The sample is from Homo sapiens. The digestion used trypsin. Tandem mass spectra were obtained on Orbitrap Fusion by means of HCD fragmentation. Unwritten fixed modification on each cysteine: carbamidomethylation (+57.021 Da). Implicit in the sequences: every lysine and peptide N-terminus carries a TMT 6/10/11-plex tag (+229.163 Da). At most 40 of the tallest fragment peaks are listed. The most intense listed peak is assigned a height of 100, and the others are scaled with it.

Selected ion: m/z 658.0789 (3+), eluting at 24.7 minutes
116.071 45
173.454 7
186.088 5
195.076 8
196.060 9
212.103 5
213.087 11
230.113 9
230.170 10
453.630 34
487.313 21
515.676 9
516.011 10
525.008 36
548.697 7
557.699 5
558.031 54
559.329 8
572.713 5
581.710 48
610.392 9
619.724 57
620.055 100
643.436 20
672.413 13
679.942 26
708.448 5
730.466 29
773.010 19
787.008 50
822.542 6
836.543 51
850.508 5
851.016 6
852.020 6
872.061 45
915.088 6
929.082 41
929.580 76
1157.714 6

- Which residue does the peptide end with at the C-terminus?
  Residue: proline (P).

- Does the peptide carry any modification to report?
  No, none to report.

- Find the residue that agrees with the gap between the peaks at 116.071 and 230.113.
  A residue mass of 114.043, that of asparagine (N), matches the observed gap of 114.042.

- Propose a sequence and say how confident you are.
  KWIKDTIVANP
Estimated probability: 0.99

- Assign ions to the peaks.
  116.071 y1; 230.113 y2; 679.942 b5^2+; 730.466 b6^2+; 787.008 b7^2+; 836.543 b8^2+; 872.061 b9^2+; 929.082 b10^2+; 212.103 y2-H2O; 213.087 y2-NH3; 230.170 tag ion; 929.580 b10^2+ 13C

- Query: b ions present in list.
  b5, b6, b7, b8, b9 and b10.

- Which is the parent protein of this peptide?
  Prostate-specific antigen (KLK3, P07288), residues 251 to 261.

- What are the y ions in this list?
  y1 and y2.

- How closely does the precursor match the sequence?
  Computed m/z 658.0781, giving +1.2 ppm error.